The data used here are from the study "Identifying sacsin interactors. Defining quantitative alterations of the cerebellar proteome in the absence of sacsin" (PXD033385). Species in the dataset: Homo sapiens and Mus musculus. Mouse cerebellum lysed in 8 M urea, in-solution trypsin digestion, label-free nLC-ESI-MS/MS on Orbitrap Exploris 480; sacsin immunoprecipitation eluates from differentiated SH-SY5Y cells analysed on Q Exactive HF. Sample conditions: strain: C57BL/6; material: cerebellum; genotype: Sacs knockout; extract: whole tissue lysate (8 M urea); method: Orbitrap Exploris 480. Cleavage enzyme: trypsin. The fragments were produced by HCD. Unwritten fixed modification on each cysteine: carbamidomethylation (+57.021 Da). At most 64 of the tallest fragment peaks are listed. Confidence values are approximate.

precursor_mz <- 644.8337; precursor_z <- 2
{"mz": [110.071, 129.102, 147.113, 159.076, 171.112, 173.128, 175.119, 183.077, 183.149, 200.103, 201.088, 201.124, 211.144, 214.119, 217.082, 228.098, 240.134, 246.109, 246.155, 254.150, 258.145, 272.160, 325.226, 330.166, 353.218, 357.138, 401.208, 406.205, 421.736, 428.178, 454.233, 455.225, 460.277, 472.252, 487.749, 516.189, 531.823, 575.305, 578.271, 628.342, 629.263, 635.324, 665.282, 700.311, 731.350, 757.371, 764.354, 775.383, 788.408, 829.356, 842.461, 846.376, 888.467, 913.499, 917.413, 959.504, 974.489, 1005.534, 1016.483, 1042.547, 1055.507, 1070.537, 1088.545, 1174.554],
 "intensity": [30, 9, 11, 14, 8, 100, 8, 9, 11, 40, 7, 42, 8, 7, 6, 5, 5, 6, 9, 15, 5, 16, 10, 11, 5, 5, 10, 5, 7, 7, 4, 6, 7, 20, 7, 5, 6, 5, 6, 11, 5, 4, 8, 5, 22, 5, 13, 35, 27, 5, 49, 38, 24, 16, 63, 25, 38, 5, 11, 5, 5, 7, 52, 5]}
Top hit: TVEAIEADEAIK
Reliability: 99%
Mods: none | Molecular formula: C55H93N13O22 | Monoisotopic mass: 1287.6558 Da | Share of listed intensity explained: 34% | Cleavages seen: 7 of 11 | Termini: one end was not made by the enzyme | Order not shown by the fragments: T1-V2, E6-A7, E9-I11
Assignments: y(1) at 147.113, y(4) at 460.277, y(5) at 575.305, y(7) at 775.383, y(8) at 888.467, y(9) at 959.504, y(10) at 1088.545, b(2) at 201.124, b(3) at 330.166, y(1)-H2O at 129.102, y(7)-H2O at 757.371, y(10)-H2O at 1070.537, a(2) at 173.128